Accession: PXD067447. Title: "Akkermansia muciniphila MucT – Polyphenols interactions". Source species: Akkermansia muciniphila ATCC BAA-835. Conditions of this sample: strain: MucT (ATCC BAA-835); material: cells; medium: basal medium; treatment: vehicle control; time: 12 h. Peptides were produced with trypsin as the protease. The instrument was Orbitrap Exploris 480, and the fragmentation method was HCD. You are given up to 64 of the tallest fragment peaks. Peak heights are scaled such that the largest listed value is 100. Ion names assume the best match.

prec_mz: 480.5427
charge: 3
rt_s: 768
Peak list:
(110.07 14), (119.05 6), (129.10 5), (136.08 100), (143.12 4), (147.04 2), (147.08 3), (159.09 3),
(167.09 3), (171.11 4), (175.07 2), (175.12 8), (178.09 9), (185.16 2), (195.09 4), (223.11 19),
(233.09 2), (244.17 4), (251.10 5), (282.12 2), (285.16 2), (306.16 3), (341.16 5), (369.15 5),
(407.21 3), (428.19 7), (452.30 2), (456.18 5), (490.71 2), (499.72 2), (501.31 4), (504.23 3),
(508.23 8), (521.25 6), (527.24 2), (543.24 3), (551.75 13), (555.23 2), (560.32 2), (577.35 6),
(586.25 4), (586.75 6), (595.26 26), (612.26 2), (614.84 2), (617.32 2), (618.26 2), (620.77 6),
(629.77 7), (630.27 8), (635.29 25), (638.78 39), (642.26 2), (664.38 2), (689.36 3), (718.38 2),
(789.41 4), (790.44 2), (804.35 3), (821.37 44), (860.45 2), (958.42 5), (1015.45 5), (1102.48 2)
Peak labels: 175.12 y1 +R; 306.16 y2 +M; 407.21 y3 +T; 521.25 y4 +N; 635.29 y5 +N; 821.37 y6 +W; 958.42 y7 +H; 1015.45 y8 +G; 508.23 y8^2; 1102.48 y9 +S; 551.75 y9^2; 595.26 y10^2 +S; 638.78 y11^2 +S; 251.10 b2 +YS; 618.26 y5-NH3; 804.35 y6-NH3; 499.72 y8-NH3^2; 543.24 y9-NH3^2; 586.25 y10-H2O^2; 586.75 y10-NH3^2; 629.77 y11-H2O^2; 630.27 y11-NH3^2; 233.09 b2-H2O; 223.11 a2; 147.08 internal-SS-CO; 167.09 internal-GH-CO; 175.07 internal-SS; 195.09 internal-GH; 282.12 internal-SGH; 369.15 internal-SSGH; 110.07 imm. H; 136.08 imm. Y; 159.09 imm. W
Assignment: YSSSGHWNNTMR
Certainty: very high, 99%
Runners-up: none
Modifications: none
Molecular formula: C60H86N20O20S
Theoretical neutral mass: 1438.6048 Da
Mass error: +1.0 ppm
Bonds covered: 11 of 11
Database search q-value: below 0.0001
Protein match: PA14 domain-containing protein (Amuc_1246, B2URI6)
Residues: 317-328
Precursor neutral mass: 1438.606 Da
Order not fixed by the main ion series: none